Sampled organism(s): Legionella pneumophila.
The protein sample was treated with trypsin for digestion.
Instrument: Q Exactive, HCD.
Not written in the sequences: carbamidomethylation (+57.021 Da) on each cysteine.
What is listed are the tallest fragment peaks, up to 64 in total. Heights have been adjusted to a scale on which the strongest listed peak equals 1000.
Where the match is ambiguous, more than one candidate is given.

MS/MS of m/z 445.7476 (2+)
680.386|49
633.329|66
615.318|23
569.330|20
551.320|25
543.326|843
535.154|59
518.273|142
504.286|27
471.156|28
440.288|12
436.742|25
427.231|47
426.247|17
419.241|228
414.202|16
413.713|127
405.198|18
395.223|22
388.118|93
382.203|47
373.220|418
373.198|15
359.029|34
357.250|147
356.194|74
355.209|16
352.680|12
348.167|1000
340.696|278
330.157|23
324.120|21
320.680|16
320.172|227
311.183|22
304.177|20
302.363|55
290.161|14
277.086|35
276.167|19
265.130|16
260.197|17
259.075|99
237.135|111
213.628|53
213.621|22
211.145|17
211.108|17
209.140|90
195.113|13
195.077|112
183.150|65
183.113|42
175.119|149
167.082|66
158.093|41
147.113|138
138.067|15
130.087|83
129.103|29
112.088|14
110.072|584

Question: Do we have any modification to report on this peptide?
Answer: Affirmative: cyclisation to pyroglutamate on the N-terminus.

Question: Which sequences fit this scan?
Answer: (pyro)-QVHVAPTR
Confidence: 99%

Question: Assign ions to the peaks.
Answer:
imm. H 110.072
imm. R-NH3 112.088
y1-NH3 158.093
y1 175.119
a2 183.113
int VH-CO 209.140
b2 211.108
y4-H2O++ 213.628
int VH 237.135
y2 276.167
a3 320.172
b3-H2O 330.157
y6++ 340.696
b3 348.167
y3-H2O 355.209
y3-NH3 356.194
y3 373.220
y4-H2O 426.247
y4-NH3 427.231
parent-H2O++ 436.742
b5 518.273
y5 543.326
y6 680.386

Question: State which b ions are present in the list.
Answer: b2, b3 and b5.

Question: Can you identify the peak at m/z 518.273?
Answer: At m/z 518.273: b5, corresponding to the first 5 residues (QVHVA), charge 1+.

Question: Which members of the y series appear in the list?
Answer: y1, y2, y3, y5 and y6.